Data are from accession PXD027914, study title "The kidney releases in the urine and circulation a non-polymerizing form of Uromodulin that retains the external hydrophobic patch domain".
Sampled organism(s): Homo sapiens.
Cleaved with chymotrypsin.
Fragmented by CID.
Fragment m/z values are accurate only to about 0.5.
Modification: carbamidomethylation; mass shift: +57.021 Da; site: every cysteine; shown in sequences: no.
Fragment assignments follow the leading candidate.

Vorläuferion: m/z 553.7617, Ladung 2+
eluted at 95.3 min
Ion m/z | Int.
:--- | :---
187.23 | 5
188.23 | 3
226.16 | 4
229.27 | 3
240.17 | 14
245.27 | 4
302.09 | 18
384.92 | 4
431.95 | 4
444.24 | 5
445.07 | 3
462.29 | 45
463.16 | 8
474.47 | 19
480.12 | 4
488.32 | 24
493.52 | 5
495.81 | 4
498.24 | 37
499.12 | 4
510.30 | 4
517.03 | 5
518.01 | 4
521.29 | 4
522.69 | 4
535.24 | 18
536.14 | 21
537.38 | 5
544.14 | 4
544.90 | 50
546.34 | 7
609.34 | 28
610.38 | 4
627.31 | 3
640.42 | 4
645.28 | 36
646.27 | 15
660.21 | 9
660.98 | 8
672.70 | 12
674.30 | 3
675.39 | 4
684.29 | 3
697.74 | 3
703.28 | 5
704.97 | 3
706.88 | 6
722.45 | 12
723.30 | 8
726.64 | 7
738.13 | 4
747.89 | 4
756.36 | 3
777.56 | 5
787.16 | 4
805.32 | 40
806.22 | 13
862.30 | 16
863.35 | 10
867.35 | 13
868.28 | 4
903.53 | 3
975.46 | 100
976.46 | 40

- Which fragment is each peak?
  b2 = 240.17, y2 = 245.27, y3 = 302.09, y4-H2O = 444.24, y4 = 462.29, y4 isotope = 463.16, b8^2 = 488.32, b4 = 498.24, b4 isotope = 499.12, p-H2O^2 = 544.90, y5 = 609.34, y5 isotope = 610.38, b5-H2O = 627.31, b5 = 645.28, b5 isotope = 646.27, b6 = 805.32, b6 isotope = 806.22, b7 = 862.30, b7 isotope = 863.35, y7 = 867.35, y7 isotope = 868.28, b8 = 975.46, b8 isotope = 976.46

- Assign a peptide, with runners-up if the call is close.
  (pyro)-QKEEFCGLL
Confidence in the match: confident, 99%

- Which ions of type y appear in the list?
  y2, y3, y4, y5 and y7.